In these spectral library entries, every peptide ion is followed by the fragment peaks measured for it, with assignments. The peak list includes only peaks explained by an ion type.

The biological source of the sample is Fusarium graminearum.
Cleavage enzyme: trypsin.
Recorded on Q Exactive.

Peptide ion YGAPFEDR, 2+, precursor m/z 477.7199
70.066,"41" Imm-P
84.045,"3" Imm-E-H2O
102.056,"2" Imm-E
112.088,"4" Imm-R-NH3
120.081,"19" Imm-F
136.076,"100" Imm-Y
141.103,"3" AP-CO internal
158.093,"3" y1-NH3
169.097,"1" AP internal
175.120,"28" y1
193.098,"15" a2
217.134,"9" PF-CO internal
221.093,"98" b2
245.129,"5" PF internal
290.147,"14" y2
292.129,"8" b3
332.159,"49" y5^2+
367.679,"1" y6^2+
374.172,"2" PFE internal
402.166,"1" y3-NH3
419.190,"14" y3
489.199,"3" PFED internal
566.260,"30" y4
645.303,"3" y5-H2O
646.286,"5" y5-NH3
663.312,"69" y5
734.349,"9" y6
791.370,"24" y7
Certainty: 99%

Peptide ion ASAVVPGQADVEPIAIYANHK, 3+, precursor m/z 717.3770
171.113,"15" AV internal
201.124,"39" VE-CO internal
212.104,"100" b3-H2O
229.119,"55" VE internal
230.114,"78" b3
240.135,"15" SAV-H2O internal
258.146,"21" SAV internal
283.141,"56" PGQ internal
284.171,"18" y2
301.188,"64" a4
311.172,"27" b4-H2O
329.182,"92" b4
354.177,"29" PGQA internal
398.219,"14" y3
400.258,"16" a5
428.252,"19" b5
469.203,"63" PGQAD internal
568.275,"17" PGQADV internal
632.316,"42" y5
745.403,"23" y6
799.413,"10" y7-NH3
816.439,"38" y7
853.437,"12" y16-NH3^2+
861.945,"47" y16^2+
1009.551,"15" y9-NH3
1026.577,"96" y9
1137.606,"10" y10-H2O
1155.619,"38" y10
1254.682,"25" y11
1369.717,"23" y12
1440.751,"14" y13
1441.753,"17" y13 13C
Certainty: 99%

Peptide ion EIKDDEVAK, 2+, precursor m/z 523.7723
84.046,"5" Imm-E-H2O
84.082,"57" Imm-K-NH3
86.097,"20" Imm-L/I
101.108,"3" Imm-K
102.056,"9" a1
129.103,"100" y1-H2O
130.087,"29" y1-NH3
147.113,"46" y1
200.140,"8" y2-H2O
201.124,"3" y2-NH3
215.140,"48" a2
218.151,"30" y2
225.123,"3" b2-H2O
231.062,"4" DD internal
243.135,"3" b2
317.219,"9" y3
359.160,"3" KDD internal
360.104,"8" DDE internal
394.198,"11" y7-NH3^2+
402.710,"15" y7^2+
446.261,"7" y4
459.173,"5" DDEV internal
459.253,"6" y8^2+
468.247,"9" b4-H2O
488.197,"3" KDDE internal
514.768,"59" prec-H2O^2+
561.287,"8" y5
583.274,"8" b5-H2O
658.306,"6" y6-H2O
676.316,"34" y6
712.317,"9" b6-H2O
804.413,"31" y7
811.392,"4" b7-H2O
Certainty: 99%